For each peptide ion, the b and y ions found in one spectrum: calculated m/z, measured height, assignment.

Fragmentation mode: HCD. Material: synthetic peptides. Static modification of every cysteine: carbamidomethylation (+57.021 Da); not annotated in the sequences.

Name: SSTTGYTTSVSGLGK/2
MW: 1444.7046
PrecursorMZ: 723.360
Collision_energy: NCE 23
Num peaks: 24
147.113 40 y(1)
175.071 70 b(2)
204.134 270 y(2)
276.119 50 b(3)
317.218 40 y(3)
374.240 130 y(4)
377.167 80 b(4)
434.188 70 b(5)
461.272 300 y(5)
560.340 120 y(6)
585.804 130 y(12)^2+
597.251 100 b(6)
636.328 270 y(13)^2+
647.372 250 y(7)
679.844 30 y(14)^2+
698.299 50 b(7)
748.420 430 y(8)
799.347 20 b(8)
849.468 999 y(9)
1012.531 470 y(10)
1069.552 819 y(11)
1170.600 360 y(12)
1242.585 30 b(13)
1271.648 70 y(13)

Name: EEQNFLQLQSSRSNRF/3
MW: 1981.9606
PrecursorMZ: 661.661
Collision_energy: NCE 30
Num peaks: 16
166.086 40 y(1)
259.092 60 b(2)
383.701 20 y(6)^2+
387.151 40 b(3)
427.217 110 y(7)^2+
491.247 170 y(8)^2+
501.194 20 b(4)
523.262 30 y(4)
547.789 390 y(9)^2+
611.818 759 y(10)^2+
648.262 20 b(5)
668.360 999 y(11)^2+
741.894 480 y(12)^2+
798.916 529 y(13)^2+
862.945 300 y(14)^2+
927.466 20 y(15)^2+

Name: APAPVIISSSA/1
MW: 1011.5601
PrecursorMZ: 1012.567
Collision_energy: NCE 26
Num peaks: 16
169.097 60 b(2)
240.134 60 b(3)
264.119 20 y(3)
337.187 70 b(4)
351.151 20 y(4)
436.255 450 b(5)
464.235 70 y(5)
549.340 969 b(6)
577.319 80 y(6)
662.424 999 b(7)
749.456 230 b(8)
773.440 579 y(8)
836.488 140 b(9)
844.477 70 y(9)
923.520 140 b(10)
941.530 70 y(10)

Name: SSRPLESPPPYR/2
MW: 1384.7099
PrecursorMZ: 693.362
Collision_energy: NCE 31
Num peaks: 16
175.119 470 y(1)
331.172 639 b(3)
379.196 40 b(7)^2+
427.722 180 b(8)^2+
476.248 160 b(9)^2+
528.280 190 y(9)^2+
532.288 40 y(4)
606.330 70 y(10)^2+
629.341 440 y(5)
670.352 290 b(6)
716.373 450 y(6)
757.384 330 b(7)
845.415 150 y(7)
958.499 70 y(8)
1055.552 999 y(9)
1211.605 210 b(11)

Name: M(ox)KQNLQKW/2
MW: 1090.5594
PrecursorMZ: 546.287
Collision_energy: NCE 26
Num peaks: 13
205.097 589 y(1)
276.138 380 b(2)
333.192 849 y(2)
404.196 190 b(3)
444.242 629 b(7)^2+
461.251 310 y(3)
472.769 100 y(7)^2+
574.335 300 y(4)
631.323 400 b(5)
688.378 280 y(5)
759.382 999 b(6)
816.436 470 y(6)
887.477 450 b(7)

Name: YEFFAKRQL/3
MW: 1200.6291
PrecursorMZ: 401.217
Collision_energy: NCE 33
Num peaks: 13
132.102 20 y(1)
260.160 80 y(2)
272.682 50 y(4)^2+
293.113 100 b(2)
308.200 150 y(5)^2+
381.735 340 y(6)^2+
416.262 230 y(3)
455.269 180 y(7)^2+
519.790 80 y(8)^2+
544.357 420 y(4)
615.394 999 y(5)
762.462 639 y(6)
909.531 30 y(7)

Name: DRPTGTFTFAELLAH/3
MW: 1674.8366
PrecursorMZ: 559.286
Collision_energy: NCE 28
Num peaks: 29
156.077 440 y(1)
227.114 350 y(2)
272.135 40 b(2)
314.656 30 b(6)^2+
327.184 50 y(6)^2+
340.198 280 y(3)
388.190 50 b(7)^2+
400.719 170 y(7)^2+
438.714 430 b(8)^2+
451.243 70 y(8)^2+
453.282 350 y(4)
470.236 30 b(4)
512.248 100 b(9)^2+
524.777 20 y(9)^2+
527.257 80 b(5)
547.767 100 b(10)^2+
582.325 629 y(5)
612.288 60 b(11)^2+
628.305 480 b(6)
653.362 999 y(6)
668.830 10 b(12)^2+
775.373 599 b(7)
800.430 500 y(7)
876.421 460 b(8)
901.478 190 y(8)
1023.489 140 b(9)
1048.546 20 y(9)
1094.526 40 b(10)
1223.569 50 b(11)

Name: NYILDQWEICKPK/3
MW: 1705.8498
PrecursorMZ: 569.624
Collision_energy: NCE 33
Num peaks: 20
147.113 739 y(1)
244.166 589 y(2)
278.114 360 b(2)
323.191 30 y(5)^2+
372.261 190 y(3)
391.198 290 b(3)
480.752 90 y(7)^2+
532.291 450 y(4)
544.781 190 y(8)^2+
602.295 559 y(9)^2+
619.309 20 b(5)
645.375 440 y(5)
658.837 999 y(10)^2+
715.379 519 y(11)^2+
774.418 579 y(6)
796.911 40 y(12)^2+
960.497 450 y(7)
1088.556 100 y(8)
1203.583 260 y(9)
1316.667 40 y(10)

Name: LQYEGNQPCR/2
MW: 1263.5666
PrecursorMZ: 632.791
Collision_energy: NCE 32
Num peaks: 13
175.119 90 y(1)
242.150 539 b(2)
335.150 20 y(2)
405.213 60 b(3)
432.202 350 y(3)
512.219 20 y(8)^2+
534.256 10 b(4)
560.261 60 y(4)
674.304 60 y(5)
731.325 410 y(6)
860.368 320 y(7)
1023.431 999 y(8)
1151.490 20 y(9)